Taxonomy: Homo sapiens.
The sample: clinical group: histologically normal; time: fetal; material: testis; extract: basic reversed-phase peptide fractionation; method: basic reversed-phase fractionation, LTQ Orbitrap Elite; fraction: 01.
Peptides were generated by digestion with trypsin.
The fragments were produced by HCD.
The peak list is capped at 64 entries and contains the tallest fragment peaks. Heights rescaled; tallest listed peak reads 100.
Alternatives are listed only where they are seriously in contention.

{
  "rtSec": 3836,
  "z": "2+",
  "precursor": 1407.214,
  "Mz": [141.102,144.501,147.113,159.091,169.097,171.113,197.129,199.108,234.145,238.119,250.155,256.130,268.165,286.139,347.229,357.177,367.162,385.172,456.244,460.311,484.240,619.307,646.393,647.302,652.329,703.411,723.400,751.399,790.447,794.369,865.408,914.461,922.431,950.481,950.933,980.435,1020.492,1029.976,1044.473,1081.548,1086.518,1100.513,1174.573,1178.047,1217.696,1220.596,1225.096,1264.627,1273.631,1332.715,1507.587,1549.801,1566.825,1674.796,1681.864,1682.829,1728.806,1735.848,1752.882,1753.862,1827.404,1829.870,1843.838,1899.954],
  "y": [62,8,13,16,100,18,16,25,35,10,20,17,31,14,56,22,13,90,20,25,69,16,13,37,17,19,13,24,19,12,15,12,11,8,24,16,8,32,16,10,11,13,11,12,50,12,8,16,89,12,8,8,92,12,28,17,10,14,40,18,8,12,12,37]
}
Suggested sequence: APVPTGEVYFADSFDRGTLSGWILSK (99%)
Formula: C130H193N31O39
Monoisotopic mass: 2812.4072 Da
Share of listed intensity explained: 77%
Source protein: Calnexin (CANX, P27824)
Position in protein: 62-87
Order not shown by the fragments: A1-P2, G6-E7, S13-F14, R16-L19
Peak labels: 169.10 -> b2, 1566.83 -> y14, 385.17 -> internal PTGE, 1273.63 -> y23++, 484.24 -> internal PTGEV, 141.10 -> a2, 347.23 -> y3, 1217.70 -> y11, 1752.88 -> y16, 647.30 -> internal PTGEVY, 1899.95 -> y17, 234.15 -> y2, 268.17 -> b3, 1681.86 -> y15, 460.31 -> y4, 199.11 -> internal PT, 751.40 -> b8, 250.16 -> b3-H2O, 703.41 -> y6, 790.45 -> y7, 171.11 -> internal PT-CO, 256.13 -> internal PTG, 652.33 -> b7, 197.13 -> internal PV, 159.09 -> W immonium, 1264.63 -> y23-H2O++, 1735.85 -> y16-NH3, 286.14 -> internal GEV, 147.11 -> y1, 723.40 -> a8, 646.39 -> y5, 1332.72 -> y12, 914.46 -> b9, 1174.57 -> y21++, 1081.55 -> y19++, 238.12 -> internal PTG-H2O, 1549.80 -> y14-NH3, 950.48 -> y17++, 1225.10 -> y22++